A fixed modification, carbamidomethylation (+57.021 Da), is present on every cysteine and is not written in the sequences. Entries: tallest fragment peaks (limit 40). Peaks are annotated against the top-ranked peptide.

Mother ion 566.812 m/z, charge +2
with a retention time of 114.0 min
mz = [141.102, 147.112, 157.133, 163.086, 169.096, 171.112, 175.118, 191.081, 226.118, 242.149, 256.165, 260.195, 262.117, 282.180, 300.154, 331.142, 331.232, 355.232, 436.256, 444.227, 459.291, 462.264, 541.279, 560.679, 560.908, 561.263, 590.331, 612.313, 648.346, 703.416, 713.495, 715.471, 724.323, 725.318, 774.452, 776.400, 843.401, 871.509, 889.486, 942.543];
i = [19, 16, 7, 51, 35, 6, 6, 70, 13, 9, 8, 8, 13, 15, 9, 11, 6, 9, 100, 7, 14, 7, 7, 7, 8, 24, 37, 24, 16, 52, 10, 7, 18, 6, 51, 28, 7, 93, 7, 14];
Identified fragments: 141.102 int AP-CO; 147.112 y1; 163.086 a1; 169.096 int AP; 191.081 b1; 260.195 y2; 262.117 b2; 282.180 int PAI; 331.142 int MQA; 331.232 y3; 436.256 y8++; 444.227 int AIMQ; 459.291 y4; 541.279 int PAIMQ; 590.331 y5; 612.313 int PAIMQA; 703.416 y6; 774.452 y7; 871.509 y8; 942.543 y9
Match: (carb)-FAPAIMQALK - 0.99
Mods: carbamylation on the N-terminus
Formula: C52H85N13O13S
Bonds covered: 9 of 9
Protein: Threonine synthase-like 1 (THNSL1, Q8IYQ7)
Position in protein: 671-680

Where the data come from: Derived from Homo sapiens. Recorded for this sample: strain: NB4; material: cells; medium: RPMI-1640; method: label-free nanoLC-MS/MS, Q Exactive, Top10 HCD. Digest: trypsin. The data were collected using HCD fragmentation.